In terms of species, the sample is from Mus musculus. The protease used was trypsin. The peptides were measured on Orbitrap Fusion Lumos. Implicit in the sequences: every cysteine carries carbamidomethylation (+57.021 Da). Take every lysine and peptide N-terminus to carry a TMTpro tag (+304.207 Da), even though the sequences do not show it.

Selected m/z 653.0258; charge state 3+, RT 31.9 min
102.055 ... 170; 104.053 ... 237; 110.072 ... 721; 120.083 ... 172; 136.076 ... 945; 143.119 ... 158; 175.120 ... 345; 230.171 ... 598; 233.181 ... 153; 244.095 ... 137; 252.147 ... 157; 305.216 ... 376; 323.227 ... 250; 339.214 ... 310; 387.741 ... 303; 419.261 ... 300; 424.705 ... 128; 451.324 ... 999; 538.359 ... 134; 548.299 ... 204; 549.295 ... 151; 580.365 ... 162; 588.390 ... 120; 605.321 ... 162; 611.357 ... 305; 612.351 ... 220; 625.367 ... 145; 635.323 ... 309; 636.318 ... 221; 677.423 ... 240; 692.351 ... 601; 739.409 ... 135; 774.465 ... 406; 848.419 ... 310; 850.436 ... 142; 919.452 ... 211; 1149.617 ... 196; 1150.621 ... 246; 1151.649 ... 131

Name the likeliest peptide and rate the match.
ADGSGYGSALPPEK
ID confidence: almost certain, 99%
Alternatives: n/a

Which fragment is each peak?
451.324 y_1+, 136.076 Y immonium, 692.351 b_5+, 774.465 y_4+, 305.216 whole tag, 339.214 y_3++, 635.323 b_4+, 387.741 y_4++, 677.423 y_3+, 548.299 b_3+, 102.055 E immonium, 580.365 y_2+

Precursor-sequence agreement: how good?
The expected m/z is 653.0223, making the error +5.4 ppm.